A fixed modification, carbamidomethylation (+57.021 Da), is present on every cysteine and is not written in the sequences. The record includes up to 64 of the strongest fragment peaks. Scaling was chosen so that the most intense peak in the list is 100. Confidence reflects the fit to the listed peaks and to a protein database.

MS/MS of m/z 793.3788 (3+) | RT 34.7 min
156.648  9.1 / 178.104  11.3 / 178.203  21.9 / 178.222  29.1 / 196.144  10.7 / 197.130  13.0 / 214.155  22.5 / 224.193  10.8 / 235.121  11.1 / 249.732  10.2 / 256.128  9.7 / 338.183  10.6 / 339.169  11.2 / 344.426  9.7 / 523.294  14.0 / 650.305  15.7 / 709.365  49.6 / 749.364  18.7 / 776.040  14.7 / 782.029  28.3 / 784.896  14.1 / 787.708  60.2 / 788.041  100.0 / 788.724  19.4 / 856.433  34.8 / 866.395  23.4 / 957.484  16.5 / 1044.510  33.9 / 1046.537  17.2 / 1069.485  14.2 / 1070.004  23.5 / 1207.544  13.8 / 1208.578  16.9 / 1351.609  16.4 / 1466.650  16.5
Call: QLNYKHQDGSYSTFGEKYGR
Probability: 90%
Could also be: none close
Modified residues: none | Chemical formula: C105H152N30O34 | Error: +2.5 ppm | Share of listed intensity explained: 54% | Backbone bonds with an ion: 8 of 19 | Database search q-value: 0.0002 | Protein: PZP alpha-2-macroglobulin like (LOC100430319, A0A1D5QF45)
Peak annotations:
214.155  a2
338.183  b3-H2O
339.169  b3-NH3
523.294  y4
709.365  y6
787.708  parent-NH3 3+
788.041  parent-NH3 3+ isotope
856.433  y7
866.395  y15 2+
957.484  y8
1044.510  y9
1351.609  y12
1466.650  y13

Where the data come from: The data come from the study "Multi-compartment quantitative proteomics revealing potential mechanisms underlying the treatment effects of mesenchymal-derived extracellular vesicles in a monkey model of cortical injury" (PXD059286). Organism: Macaca mulatta. Proteins were cut into peptides with trypsin. Instrument: Orbitrap Fusion Lumos, HCD.